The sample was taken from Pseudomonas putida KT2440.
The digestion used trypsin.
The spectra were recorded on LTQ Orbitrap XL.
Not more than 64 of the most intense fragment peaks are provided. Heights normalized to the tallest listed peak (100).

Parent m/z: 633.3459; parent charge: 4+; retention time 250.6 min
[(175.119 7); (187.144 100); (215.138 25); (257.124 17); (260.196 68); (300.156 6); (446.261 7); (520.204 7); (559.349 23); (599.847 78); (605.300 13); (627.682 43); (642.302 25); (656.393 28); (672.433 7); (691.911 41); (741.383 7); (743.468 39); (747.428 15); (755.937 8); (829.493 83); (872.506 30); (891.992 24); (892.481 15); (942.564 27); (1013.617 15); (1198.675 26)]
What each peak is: {"175.12": "y1 +R", "829.49": "y8", "942.56": "y9 +I", "1013.62": "y10 +A", "1198.68": "y12 +GQ", "599.85": "y12(2+)", "656.39": "y13(2+) +L", "691.91": "y14(2+) +A", "755.94": "y15(2+) +Q", "891.99": "y19(2+)", "215.14": "b2 +TL", "747.43": "y15-NH3(2+)", "187.14": "a2", "257.12": "GAQ internal", "300.16": "IGE internal"}
Putative IDs:
1. TLYDAALSGGAQALGQAIGELAVGKR (0.90)
Theoretical neutral mass: 2529.3551 Da | Precursor error: -0.2 ppm | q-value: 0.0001 | From protein: Formimidoylglutamate deiminase (hutF, Q88CZ3) | Location: 360-385 | Taxon: Pseudomonas putida | Measured neutral mass: 2529.354 Da | Residues the ladder does not order: T1-L2, Y3-L7, S8-A11, G15-Q16, G19-K25